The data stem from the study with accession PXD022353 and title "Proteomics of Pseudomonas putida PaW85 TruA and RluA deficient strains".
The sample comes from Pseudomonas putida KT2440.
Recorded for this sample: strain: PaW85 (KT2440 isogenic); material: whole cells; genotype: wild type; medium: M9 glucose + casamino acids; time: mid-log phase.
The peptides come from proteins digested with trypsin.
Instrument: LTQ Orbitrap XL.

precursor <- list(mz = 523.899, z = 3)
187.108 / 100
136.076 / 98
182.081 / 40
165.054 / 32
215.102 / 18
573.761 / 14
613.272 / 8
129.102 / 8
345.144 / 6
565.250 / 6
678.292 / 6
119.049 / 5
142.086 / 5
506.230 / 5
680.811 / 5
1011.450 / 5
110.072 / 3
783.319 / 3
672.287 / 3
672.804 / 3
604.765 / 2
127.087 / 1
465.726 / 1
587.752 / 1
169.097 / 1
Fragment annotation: 110.07: immonium H | 136.08: immonium Y | 182.08: y1 | 187.11: a2 | 215.10: b2 | 345.14: y2 | 604.77: b11-NH3++ | 613.27: b11++ | 678.29: y11++ | 783.32: b7
Candidates, best first:
#1 DVTDHSQKENAYY (0.90)
Elemental formula: C67H96N18O26
Calculated mass: 1568.6743 Da
Matched intensity: 75%
Bond coverage: 4 of 12
Protein match: Fe/S biogenesis protein NfuA (nfuA, Q88KB2)
Position in protein: 182-194
Protein's organism: Pseudomonas putida
Neutral mass: 1568.675 Da
Order not fixed by the main ion series: D1-V2, T3-Q7, K8-A11